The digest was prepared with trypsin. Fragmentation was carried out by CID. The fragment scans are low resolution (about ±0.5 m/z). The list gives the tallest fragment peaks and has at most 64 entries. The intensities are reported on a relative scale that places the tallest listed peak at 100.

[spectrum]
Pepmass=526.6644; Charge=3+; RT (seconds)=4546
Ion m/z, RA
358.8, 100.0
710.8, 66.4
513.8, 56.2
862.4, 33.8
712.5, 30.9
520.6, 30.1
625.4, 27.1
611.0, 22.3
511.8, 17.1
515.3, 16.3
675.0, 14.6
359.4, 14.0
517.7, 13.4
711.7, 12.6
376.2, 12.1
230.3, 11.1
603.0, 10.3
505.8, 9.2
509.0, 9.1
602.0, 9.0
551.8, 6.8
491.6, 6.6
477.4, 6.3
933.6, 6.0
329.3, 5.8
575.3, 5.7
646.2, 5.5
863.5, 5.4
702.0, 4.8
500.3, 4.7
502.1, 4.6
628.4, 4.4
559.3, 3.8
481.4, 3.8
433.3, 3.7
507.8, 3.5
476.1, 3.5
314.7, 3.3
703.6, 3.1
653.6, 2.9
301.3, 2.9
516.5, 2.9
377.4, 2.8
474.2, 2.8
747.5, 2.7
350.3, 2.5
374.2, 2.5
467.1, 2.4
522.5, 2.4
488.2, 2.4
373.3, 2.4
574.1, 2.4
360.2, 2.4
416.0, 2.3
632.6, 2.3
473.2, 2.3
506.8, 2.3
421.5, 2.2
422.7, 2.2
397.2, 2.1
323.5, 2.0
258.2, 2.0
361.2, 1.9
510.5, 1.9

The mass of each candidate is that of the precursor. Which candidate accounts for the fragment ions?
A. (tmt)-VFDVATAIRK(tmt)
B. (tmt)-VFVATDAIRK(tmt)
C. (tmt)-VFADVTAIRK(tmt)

Answer: B
A count of matched b and y ions gives 10 for A, 16 for B and 11 for C.

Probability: 99%
Fragment ions:
- a1, 301.3
- b1, 329.3
- y4++, 358.8
- y1, 376.2
- y1 13C, 377.4
- p-H2O+++, 520.6
- b3, 575.3
- b9++, 602.0
- y9++, 625.4
- b5, 747.5
- b6, 862.4
- b6 13C, 863.5
- b7, 933.6